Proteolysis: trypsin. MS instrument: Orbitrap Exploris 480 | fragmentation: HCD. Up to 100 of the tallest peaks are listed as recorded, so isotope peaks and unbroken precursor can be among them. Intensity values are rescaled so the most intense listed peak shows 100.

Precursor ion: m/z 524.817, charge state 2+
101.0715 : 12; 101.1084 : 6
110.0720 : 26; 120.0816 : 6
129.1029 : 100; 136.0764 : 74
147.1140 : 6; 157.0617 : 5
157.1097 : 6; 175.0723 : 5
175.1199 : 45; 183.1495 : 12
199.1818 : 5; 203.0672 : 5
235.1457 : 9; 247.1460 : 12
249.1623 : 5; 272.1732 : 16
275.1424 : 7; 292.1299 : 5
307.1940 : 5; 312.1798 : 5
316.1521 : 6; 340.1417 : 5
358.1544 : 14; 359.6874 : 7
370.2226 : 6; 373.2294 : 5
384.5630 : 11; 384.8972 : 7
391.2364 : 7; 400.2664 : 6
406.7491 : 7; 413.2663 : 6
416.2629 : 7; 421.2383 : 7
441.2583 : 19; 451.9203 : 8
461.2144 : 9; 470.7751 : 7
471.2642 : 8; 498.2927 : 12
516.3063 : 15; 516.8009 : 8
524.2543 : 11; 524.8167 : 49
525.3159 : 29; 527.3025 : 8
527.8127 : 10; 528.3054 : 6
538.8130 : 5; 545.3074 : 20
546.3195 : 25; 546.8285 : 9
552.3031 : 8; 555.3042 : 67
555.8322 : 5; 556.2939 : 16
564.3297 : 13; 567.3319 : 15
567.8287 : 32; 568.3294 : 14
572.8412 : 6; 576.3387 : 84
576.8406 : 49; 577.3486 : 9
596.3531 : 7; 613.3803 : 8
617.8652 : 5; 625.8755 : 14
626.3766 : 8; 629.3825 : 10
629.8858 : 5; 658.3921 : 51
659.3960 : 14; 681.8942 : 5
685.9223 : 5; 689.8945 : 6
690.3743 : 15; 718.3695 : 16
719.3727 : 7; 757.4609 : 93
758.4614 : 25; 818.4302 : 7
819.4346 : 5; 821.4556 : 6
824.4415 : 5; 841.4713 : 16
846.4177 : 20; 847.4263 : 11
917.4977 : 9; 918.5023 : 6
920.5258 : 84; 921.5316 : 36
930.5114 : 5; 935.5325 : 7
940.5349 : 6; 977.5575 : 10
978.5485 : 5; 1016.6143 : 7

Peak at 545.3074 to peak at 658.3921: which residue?
Delta = 113.0847; match: leucine or isoleucine (L/I) (residue mass 113.0841).

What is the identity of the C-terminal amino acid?
Arginine, symbol R.

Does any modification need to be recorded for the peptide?
No modification to report.

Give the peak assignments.
y1 (175.12); y3 (416.26); y4 (545.31); y5 (658.39); y6 (757.46); y7 (920.53); b3 (391.24); y1-H2O (157.11); b2-NH3 (275.14); b3-H2O (373.23); a1 (101.11); p-NH3++ (516.31); p++ (524.82); Imm-Q (101.07); Imm-Y (136.08); p++ iso1 (525.32); y5 iso1 (659.40); y6 iso1 (758.46); y7 iso1 (921.53)

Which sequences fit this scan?
1) KYVLEQLR - high, 99%
Likely interfering peptide: GYHLYVGGNGGVKPR, 3+, precursor 525.28. Ions: y2 (272.17); b3 (358.15); y3 (400.27); y6 (613.38); y9 (841.47); y10 (940.53)